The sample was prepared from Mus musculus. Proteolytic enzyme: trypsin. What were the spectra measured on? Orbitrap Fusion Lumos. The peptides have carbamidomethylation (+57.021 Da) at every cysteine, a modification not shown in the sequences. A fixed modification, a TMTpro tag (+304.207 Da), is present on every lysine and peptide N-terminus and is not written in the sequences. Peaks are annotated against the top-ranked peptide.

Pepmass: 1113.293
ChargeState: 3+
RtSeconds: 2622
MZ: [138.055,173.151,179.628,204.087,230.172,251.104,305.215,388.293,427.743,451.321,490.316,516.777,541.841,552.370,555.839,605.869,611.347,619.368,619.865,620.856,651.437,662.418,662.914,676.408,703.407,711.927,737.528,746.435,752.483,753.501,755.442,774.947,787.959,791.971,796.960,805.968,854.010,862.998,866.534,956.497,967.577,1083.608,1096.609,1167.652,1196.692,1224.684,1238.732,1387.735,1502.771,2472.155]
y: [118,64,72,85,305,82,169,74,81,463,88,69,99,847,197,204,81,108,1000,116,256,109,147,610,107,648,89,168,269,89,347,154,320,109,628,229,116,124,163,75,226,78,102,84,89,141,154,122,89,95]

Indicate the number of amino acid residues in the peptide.
The peptide is 22 residues long.

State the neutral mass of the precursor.
Mass (neutral) 3336.857 Da, computed as (m/z − 1.00728) × 3.

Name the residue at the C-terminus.
It is lysine (K).

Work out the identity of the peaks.
305.215 [whole tag], 451.321 [y1], 490.316 [b3^2], 552.370 [y2], 555.839 [b4^2], 611.347 [b5-NH3^2], 619.865 [b5^2], 651.437 [y3], 676.408 [b6^2], 703.407 [b7-NH3^2], 711.927 [b7^2], 737.528 [b1], 746.435 [b8-H2O^2], 752.483 [y4], 755.442 [b8^2], 796.960 [b9-H2O^2], 805.968 [b9^2], 866.534 [y5], 967.577 [y6], 1096.609 [y7], 1167.652 [y8], 1224.684 [y9], 1238.732 [b5], 1387.735 [y10]

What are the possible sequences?
  KNQMQIASTLLNYGAETNTVTK | 99%

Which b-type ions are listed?
b1, b3, b4, b5, b6, b7, b8 and b9.

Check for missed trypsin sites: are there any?
1, namely after K1.

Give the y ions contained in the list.
y1, y2, y3, y4, y5, y6, y7, y8, y9 and y10.